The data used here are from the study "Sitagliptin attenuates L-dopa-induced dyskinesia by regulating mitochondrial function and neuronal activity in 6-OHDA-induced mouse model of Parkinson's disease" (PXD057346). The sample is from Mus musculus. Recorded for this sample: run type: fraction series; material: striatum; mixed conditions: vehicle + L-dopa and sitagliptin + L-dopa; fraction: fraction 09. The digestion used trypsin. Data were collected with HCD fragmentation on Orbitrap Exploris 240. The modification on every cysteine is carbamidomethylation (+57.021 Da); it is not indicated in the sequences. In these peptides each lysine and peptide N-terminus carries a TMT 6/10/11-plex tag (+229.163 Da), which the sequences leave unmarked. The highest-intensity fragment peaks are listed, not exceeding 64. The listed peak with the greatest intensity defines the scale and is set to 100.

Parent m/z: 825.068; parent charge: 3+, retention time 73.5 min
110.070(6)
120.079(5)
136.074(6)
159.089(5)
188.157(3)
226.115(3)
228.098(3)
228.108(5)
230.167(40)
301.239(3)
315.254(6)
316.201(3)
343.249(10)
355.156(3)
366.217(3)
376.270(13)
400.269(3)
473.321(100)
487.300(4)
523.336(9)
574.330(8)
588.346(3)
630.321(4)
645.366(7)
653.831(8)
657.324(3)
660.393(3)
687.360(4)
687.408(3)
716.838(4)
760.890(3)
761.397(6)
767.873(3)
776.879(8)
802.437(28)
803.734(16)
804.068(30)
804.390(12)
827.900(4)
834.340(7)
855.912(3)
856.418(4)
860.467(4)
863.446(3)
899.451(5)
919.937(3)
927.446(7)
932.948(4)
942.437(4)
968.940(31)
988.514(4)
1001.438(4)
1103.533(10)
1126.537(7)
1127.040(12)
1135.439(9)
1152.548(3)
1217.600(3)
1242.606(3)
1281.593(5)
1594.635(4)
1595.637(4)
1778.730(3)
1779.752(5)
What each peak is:
| m/z | ion |
|---|---|
| 376.27 | y1 +K |
| 473.32 | y2 +P |
| 588.35 | y3 +D |
| 343.25 | b1 +L |
| 400.27 | b2 +G |
| 487.30 | b3 +S |
| 574.33 | b4 +S |
| 687.41 | b5 +L |
| 802.44 | b6 +D |
| 988.51 | b7 +W |
| 1103.53 | b8 +D |
| 630.32 | b9^2 +R |
| 1242.61 | b9-NH3 |
| 657.32 | b10-NH3^2 |
| 315.25 | a1 |
| 803.73 | precursor-CH4SO^3 |
| 120.08 | imm(F) |
| 159.09 | imm(W) |
| 230.17 | tag ion |
| 804.07 | precursor-CH4SO^3+i |
Proposed sequence: LGSSLDWDRACFTM[Oxidation]DPK, 99%
Molecular formula: C102[13C]8H171N25[15N]2O33S2 | Calculated monoisotopic mass: 2472.2183 Da | Intensity explained: 55% | Backbone bonds with an ion: 12 of 16 | Organism: Mus musculus